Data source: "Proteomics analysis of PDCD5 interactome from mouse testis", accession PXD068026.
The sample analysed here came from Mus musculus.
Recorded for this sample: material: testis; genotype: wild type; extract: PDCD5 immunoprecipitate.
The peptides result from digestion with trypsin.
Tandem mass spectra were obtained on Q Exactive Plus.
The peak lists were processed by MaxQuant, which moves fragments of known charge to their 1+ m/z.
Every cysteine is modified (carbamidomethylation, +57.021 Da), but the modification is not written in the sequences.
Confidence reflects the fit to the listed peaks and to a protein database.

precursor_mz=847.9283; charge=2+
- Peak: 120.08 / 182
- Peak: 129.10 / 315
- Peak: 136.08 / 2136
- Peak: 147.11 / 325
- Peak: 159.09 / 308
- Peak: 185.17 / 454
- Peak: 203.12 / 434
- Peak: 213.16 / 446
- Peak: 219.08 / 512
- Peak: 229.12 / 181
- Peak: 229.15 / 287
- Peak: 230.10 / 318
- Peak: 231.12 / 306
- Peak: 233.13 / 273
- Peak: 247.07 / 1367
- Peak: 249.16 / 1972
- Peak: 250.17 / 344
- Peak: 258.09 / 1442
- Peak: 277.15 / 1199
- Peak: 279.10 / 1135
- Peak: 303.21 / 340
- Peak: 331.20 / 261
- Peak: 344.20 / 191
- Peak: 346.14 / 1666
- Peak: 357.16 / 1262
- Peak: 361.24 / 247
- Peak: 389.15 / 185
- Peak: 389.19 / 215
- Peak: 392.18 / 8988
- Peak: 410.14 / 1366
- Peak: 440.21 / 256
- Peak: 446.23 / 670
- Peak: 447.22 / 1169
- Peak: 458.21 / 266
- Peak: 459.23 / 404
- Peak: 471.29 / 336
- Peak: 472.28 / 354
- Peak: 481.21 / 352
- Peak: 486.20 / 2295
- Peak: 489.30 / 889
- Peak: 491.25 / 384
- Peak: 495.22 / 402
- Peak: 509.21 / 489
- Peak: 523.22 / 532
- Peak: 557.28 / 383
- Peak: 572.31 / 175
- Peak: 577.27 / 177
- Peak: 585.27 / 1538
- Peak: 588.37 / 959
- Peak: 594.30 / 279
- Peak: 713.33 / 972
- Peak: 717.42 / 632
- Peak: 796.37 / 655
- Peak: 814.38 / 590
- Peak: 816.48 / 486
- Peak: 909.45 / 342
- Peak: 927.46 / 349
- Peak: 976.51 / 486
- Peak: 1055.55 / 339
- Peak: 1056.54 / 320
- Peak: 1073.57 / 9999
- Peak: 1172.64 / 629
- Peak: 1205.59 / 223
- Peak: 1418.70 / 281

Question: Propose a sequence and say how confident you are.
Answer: LYDMVPCVEVQTLK 99%

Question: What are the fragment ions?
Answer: 147.11 is y1, 361.24 is y3, 489.30 is y4, 588.37 is y5, 717.42 is y6, 816.48 is y7, 976.51 is y8, 1073.57 is y9, 1172.64 is y10, 1418.70 is y12, 277.15 is b2, 392.18 is b3, 523.22 is b4, 129.10 is y1-H2O, 471.29 is y4-H2O, 472.28 is y4-NH3, 1055.55 is y9-H2O, 1056.54 is y9-NH3, 249.16 is a2, 495.22 is a4, 203.12 is internal MV-CO, 219.08 is internal DM-CO, 229.12 is internal VE, 230.10 is internal PC-CO, 231.12 is internal MV, 247.07 is internal DM, 258.09 is internal PC, 279.10 is internal YD, 346.14 is internal DMV, 357.16 is internal VPC, 389.15 is internal CVE, 410.14 is internal YDM, 486.20 is internal PCVE, 509.21 is internal YDMV, 585.27 is internal PCVEV, 713.33 is internal PCVEVQ, 136.08 is Y immonium